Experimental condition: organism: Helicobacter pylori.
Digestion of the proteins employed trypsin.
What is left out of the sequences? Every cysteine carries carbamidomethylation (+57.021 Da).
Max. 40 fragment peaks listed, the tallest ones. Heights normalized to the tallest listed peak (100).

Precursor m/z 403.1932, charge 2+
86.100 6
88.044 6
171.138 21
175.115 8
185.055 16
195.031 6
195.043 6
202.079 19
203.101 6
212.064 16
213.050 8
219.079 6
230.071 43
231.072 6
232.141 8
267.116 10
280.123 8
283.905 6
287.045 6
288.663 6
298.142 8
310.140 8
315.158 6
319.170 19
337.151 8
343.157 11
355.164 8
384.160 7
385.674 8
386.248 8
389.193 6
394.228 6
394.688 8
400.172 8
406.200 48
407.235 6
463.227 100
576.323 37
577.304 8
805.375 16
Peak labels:
175.115 → y1
202.079 → a2
212.064 → b2-H2O
213.050 → b2-NH3
230.071 → b2
231.072 → b2 M+1
232.141 → y2
288.663 → y6^2+
315.158 → a3
319.170 → y3
337.151 → y7-NH3^2+
343.157 → b3
389.193 → y4-NH3
394.688 → parent-NH3^2+
400.172 → b4
406.200 → y4
463.227 → y5
576.323 → y6
805.375 → parent
Shortlist: {"DNLGSSGR": "99%"}
Mods: none; Elemental formula: C30H52N12O14; Share of listed intensity explained: 70%; Bond coverage: 6 of 7; Measured neutral mass: 804.372 Da